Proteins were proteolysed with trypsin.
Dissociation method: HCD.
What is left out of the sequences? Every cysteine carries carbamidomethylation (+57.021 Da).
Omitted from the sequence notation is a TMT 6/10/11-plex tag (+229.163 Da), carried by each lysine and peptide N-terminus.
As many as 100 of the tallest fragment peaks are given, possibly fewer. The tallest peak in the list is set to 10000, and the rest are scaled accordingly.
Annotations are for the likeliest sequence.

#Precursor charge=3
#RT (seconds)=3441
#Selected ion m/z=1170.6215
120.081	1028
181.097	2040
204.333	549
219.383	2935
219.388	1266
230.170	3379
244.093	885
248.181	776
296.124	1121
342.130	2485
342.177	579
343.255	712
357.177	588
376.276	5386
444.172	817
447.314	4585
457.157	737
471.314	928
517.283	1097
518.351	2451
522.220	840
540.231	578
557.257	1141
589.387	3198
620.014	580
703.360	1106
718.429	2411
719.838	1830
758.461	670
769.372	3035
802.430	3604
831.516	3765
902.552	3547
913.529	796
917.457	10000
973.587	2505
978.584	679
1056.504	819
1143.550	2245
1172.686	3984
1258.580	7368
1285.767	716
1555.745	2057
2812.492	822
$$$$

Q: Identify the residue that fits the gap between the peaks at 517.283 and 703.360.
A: Subtraction gives 186.077, which matches the residue mass of tryptophan (W) (186.079).

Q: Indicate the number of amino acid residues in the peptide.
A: The peptide is 30 residues long.

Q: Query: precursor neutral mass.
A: That works out to 3508.843 Da: (m/z − 1.00728) × 3.

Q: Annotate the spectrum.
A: 376.28 (y1); 447.31 (y2); 518.35 (y3); 589.39 (y4); 718.43 (y5); 831.52 (y6); 902.55 (y7); 973.59 (y8); 1172.69 (y11); 1285.77 (y12); 517.28 (b3); 703.36 (b4); 802.43 (b5); 917.46 (b6); 1143.55 (b8); 1258.58 (b9); 1555.75 (b12); 244.09 (internal EN); 342.13 (internal DPE); 357.18 (internal NEL); 444.17 (internal AENE); 457.16 (internal DPED); 540.23 (internal PEDPT); 230.17 (intact tag)

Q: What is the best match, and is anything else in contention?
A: GTEWVDPEDPTVIAENELLGAAAAIEAAAK [99%]

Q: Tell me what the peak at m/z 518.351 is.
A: m/z 518.351 is identified as y3, representing the last 3 residues (AAK), charge 1+.

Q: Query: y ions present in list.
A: y1, y2, y3, y4, y5, y6, y7, y8, y11 and y12.

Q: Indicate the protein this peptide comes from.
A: Talin-1 (TLN1, Q9Y490), residues 2292 to 2321.

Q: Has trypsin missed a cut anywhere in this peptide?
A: Missed sites: 0.